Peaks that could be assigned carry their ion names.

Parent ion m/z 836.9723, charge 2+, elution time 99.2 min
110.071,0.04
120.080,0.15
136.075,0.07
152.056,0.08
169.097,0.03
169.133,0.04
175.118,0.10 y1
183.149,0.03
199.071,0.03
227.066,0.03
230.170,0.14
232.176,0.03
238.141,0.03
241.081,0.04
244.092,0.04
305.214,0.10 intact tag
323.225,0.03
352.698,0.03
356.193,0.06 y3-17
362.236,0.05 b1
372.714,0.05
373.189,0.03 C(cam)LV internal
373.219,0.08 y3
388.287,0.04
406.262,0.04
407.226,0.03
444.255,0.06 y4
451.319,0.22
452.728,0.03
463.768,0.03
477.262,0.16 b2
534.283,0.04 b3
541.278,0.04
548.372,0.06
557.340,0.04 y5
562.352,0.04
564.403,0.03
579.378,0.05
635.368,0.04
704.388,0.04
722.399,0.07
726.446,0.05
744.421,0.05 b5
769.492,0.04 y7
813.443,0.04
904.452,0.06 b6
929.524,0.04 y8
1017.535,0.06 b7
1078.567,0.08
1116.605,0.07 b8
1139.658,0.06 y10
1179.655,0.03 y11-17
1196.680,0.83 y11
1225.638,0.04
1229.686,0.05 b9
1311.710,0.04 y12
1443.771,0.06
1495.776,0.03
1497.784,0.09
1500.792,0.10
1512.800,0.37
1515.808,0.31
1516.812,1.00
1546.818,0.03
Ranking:
1. (tmtpro)-GDGPIC(cam)LVLAPTR | confident
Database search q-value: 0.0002

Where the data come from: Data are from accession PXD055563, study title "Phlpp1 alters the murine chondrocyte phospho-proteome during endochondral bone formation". Taxon: Mus musculus. Experimental condition: material: chondrocytes; extract: phosphopeptide enriched (Fe-NTA); fraction: 10. Cleaved with trypsin. Tandem mass spectra were obtained on Orbitrap Fusion Lumos.